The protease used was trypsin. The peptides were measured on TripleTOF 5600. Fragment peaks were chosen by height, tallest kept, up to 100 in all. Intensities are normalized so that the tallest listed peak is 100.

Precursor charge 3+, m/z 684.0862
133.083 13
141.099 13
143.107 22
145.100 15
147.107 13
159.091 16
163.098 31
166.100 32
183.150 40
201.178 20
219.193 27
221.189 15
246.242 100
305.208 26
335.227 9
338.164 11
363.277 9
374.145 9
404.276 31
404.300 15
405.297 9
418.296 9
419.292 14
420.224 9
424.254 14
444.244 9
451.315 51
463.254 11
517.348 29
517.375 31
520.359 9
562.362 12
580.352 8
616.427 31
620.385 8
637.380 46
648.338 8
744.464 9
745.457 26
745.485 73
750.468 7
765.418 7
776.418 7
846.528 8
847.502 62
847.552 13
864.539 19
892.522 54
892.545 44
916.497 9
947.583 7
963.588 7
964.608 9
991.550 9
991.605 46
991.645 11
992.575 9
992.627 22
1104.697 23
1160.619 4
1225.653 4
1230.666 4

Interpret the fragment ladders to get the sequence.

The neutral mass calculated from the precursor m/z 684.0862 and charge 3+ is 2049.237 Da.

y fragments, read from the C-terminus, starting with one water and one proton (19.018):
y1 451.315: +432.297 = K(+304.21)
y2 580.352: +129.037 = E
y3 637.380: +57.028 = G
y4 750.468: +113.088 = L/I
y5 847.502: +97.034 = P
Remaining mass between the last y ion and MH+: 1202.74 = residues not identified by this step

Starting from a proton (1.007), the b series reads from the N-terminus:
b1 404.276: +403.269 = V with the terminal +304.21
b3 616.427: +212.151 = a gap (could be L/I + V, in either order)
b4 745.485: +129.058 = E
b5 892.545: +147.060 = F
b6 991.605: +99.060 = V
b7 1104.697: +113.092 = L/I

b 1104.697 plus y 847.502 differs from the neutral mass plus two protons by 99.05 = V

Sequence with mass gaps: [iTRAQ8plex]-V[212.151]EFVLVPLGEK[iTRAQ8plex]. Leu and Ile weigh the same, so both are written L.

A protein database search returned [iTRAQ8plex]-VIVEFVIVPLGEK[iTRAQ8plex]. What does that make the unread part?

212.151: IV, 212.152 by calculation
Calculated mass 2049.270 Da; observed 2049.237 Da.

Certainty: 90%
Fragment ions:
451.315 y1+
580.352 y2+
637.380 y3+
750.468 y4+
847.502 y5+
424.254 y5++
404.276 b1+
616.427 b3+
745.485 b4+
892.545 b5+
991.605 b6+
1104.697 b7+
864.539 a5+
305.208 whole tag